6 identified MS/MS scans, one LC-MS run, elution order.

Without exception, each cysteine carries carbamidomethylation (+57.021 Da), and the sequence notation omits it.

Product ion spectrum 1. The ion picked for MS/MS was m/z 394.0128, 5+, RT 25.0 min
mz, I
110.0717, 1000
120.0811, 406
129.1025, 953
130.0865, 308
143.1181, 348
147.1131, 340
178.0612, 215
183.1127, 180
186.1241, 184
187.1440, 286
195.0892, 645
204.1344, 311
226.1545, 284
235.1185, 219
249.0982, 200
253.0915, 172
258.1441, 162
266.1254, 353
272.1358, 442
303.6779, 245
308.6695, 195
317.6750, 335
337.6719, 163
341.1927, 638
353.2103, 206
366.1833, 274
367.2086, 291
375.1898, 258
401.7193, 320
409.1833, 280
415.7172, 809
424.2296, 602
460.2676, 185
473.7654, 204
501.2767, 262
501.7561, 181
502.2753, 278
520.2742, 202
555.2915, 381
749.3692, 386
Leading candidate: RDKPHVNVGTIGHVDHGK
Probability: 0.99
Precursor mass error: -0.8 ppm
Bond coverage: 11 of 17
Protein match: Elongation factor Tu, mitochondrial (TUFM, P49411)
Protein's organism: Homo sapiens
Observed mass: 1965.028 Da
Order taken from the database: R1-D2, K3-H5, T10-I11, G12-H13, V14-D15
Marked peaks: 110.0717 imm(H), 129.1025 y_1-H2O, 130.0865 y_1-NH3, 147.1131 y_1, 186.1241 y_2-H2O, 195.0892 internal GH, 204.1344 y_2, 226.1545 internal KP, 235.1185 internal PH, 253.0915 internal DH, 258.1441 internal VGT, 272.1358 b_2, 308.6695 b_5-H2O++, 317.6750 b_5++, 337.6719 y_6-H2O++, 341.1927 y_3, 366.1833 y_7-H2O++, 367.2086 b_6++, 375.1898 y_7++, 409.1833 internal GHVD, 415.7172 b_7-NH3++, 424.2296 b_7++, 473.7654 b_8++, 501.7561 y_10-H2O++, 502.2753 b_9++, 555.2915 y_5, 749.3692 y_7

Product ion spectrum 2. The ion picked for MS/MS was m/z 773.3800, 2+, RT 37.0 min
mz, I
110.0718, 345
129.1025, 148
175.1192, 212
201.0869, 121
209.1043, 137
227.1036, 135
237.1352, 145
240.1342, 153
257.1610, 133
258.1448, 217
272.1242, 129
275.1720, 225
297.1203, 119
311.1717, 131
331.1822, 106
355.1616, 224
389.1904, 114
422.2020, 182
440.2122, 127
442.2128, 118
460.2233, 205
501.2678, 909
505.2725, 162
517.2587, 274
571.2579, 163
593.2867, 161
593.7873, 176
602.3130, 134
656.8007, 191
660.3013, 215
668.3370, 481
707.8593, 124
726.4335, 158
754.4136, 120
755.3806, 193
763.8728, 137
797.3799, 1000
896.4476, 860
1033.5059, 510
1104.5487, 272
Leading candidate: (+42.01)-TINAAHVEYSTAAR
Probability: 0.90
Precursor mass error: -8.3 ppm
Bond coverage: 7 of 13
Protein match: Elongation factor Tu, mitochondrial (TUFM, P49411)
Protein's organism: Homo sapiens
Observed mass: 1544.745 Da
Order taken from the database: T1-A4, S10-A13
Marked peaks: 110.0718 imm(H), 175.1192 y_1, 209.1043 internal AH, 237.1352 internal HV, 440.2122 y_8-NH3++, 505.2725 y_5, 517.2587 y_9++, 668.3370 y_6, 797.3799 y_7, 896.4476 y_8, 1033.5059 y_9, 1104.5487 y_10

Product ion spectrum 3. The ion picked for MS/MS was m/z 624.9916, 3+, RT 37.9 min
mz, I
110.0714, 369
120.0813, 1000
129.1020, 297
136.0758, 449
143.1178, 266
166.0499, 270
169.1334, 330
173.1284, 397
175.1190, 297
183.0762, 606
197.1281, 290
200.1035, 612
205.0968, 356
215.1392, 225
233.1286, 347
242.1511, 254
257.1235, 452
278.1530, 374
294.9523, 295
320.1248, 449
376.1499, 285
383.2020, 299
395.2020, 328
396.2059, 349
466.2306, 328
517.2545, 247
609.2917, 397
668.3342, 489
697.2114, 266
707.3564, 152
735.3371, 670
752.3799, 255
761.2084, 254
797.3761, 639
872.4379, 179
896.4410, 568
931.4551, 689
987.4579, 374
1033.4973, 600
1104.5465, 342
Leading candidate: (+43.01)-RGITINAAHVEYSTAAR
Probability: 0.90
Precursor mass error: -3.9 ppm
Bond coverage: 7 of 16
Protein match: Elongation factor Tu, mitochondrial (TUFM, P49411)
Protein's organism: Homo sapiens
Observed mass: 1871.953 Da
Order taken from the database: R1-I3, T4-A7, Y12-A16
Marked peaks: 110.0714 imm(H), 136.0758 imm(Y), 175.1190 y_1, 257.1235 internal NAA, 517.2545 y_9++, 668.3342 y_6, 752.3799 y_14++, 797.3761 y_7, 896.4410 y_8, 1033.4973 y_9, 1104.5465 y_10

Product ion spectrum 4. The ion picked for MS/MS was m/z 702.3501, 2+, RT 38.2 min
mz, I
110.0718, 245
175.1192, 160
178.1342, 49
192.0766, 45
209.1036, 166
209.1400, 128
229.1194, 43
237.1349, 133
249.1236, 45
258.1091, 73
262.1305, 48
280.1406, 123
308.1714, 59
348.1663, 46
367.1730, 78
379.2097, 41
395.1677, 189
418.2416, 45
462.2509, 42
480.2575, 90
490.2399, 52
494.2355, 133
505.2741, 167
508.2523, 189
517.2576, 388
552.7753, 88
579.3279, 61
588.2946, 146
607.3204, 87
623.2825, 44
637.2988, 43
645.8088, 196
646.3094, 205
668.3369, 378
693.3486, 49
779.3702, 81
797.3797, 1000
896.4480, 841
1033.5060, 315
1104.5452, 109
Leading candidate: IN(+0.98)AAHVEYSTAAR
Probability: 0.99
Precursor mass error: +1.1 ppm
Bond coverage: 10 of 12
Protein match: Elongation factor Tu, mitochondrial (TUFM, P49411)
Protein's organism: Homo sapiens
Observed mass: 1402.686 Da
Order taken from the database: T10-A12
Marked peaks: 110.0718 imm(H), 175.1192 y_1, 209.1036 internal AH, 209.1400 internal HV-CO, 229.1194 b_2, 237.1349 internal HV, 258.1091 internal N(+0.98)AA, 280.1406 internal AAH, 308.1714 internal AHV, 379.2097 internal AAHV, 395.1677 internal N(+0.98)AAH, 418.2416 y_4, 480.2575 a_5, 490.2399 b_5-H2O, 505.2741 y_5, 508.2523 b_5, 517.2576 y_9++, 552.7753 y_10++, 579.3279 a_6, 588.2946 y_11++, 607.3204 b_6, 637.2988 y_12-NH3++, 645.8088 y_12++, 646.3094 y_12++ isotope, 668.3369 y_6, 693.3486 parent-H2O++, 779.3702 y_7-H2O, 797.3797 y_7, 896.4480 y_8, 1033.5060 y_9, 1104.5452 y_10

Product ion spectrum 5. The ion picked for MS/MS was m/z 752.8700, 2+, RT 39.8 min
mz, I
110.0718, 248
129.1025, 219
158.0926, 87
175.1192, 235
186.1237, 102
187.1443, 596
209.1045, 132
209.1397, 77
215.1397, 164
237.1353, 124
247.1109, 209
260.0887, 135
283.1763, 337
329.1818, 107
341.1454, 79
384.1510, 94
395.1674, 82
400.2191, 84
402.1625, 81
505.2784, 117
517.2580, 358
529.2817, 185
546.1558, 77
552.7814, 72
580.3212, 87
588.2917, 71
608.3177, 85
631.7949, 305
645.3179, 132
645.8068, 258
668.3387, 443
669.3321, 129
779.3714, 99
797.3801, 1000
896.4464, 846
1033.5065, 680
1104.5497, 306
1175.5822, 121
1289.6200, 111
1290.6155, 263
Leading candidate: TINAAHVEYSTAAR selected as M+1
Probability: 0.90
Bond coverage: 9 of 13
Protein match: Elongation factor Tu, mitochondrial (TUFM, P49411)
Protein's organism: Homo sapiens
Observed mass: 1503.725 Da (M+1 peak)
Order taken from the database: T1-I2, S10-A13
Marked peaks: 110.0718 imm(H), 158.0926 y_1-NH3, 175.1192 y_1, 187.1443 a_2, 209.1045 internal AH, 209.1397 internal HV-CO, 215.1397 b_2, 237.1353 internal HV, 329.1818 b_3, 400.2191 b_4, 505.2784 y_5, 517.2580 y_9++, 552.7814 y_10++, 580.3212 a_6, 588.2917 y_11++, 608.3177 b_6, 645.3179 y_12++, 668.3387 y_6, 779.3714 y_7-H2O, 797.3801 y_7, 896.4464 y_8, 1033.5065 y_9, 1104.5497 y_10, 1175.5822 y_11, 1289.6200 y_12, 1290.6155 y_12 isotope

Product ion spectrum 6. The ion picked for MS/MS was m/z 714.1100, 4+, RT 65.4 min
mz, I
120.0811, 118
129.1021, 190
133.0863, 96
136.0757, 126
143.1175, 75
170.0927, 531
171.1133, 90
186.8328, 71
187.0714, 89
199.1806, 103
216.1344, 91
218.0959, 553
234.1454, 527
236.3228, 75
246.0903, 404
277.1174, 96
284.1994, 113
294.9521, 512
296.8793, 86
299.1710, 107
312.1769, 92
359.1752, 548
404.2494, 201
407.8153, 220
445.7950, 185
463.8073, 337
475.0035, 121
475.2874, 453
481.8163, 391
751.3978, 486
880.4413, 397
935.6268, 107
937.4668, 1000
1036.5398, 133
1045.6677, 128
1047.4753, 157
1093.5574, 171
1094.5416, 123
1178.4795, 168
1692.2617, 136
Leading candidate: (+42.01)-M(+15.99)ITGTSQADCAVLIVAAGVGEFEAGISK
Probability: 0.90
Precursor mass error: +6.1 ppm
Bond coverage: 8 of 27
Observed mass: 2852.411 Da
Order taken from the database: M1-A17, F22-E23, G25-I26, S27-K28
Marked peaks: 120.0811 imm(F), 129.1021 y_1-H2O, 216.1344 y_2-H2O, 234.1454 y_2, 284.1994 internal AVL, 299.1710 internal VAAG, 404.2494 y_4, 475.2874 y_5, 751.3978 y_7, 880.4413 y_8, 937.4668 y_9, 1036.5398 y_10, 1093.5574 y_11, 1094.5416 y_22-NH3++

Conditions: Material from Homo sapiens was analysed. How were the ions fragmented? By HCD.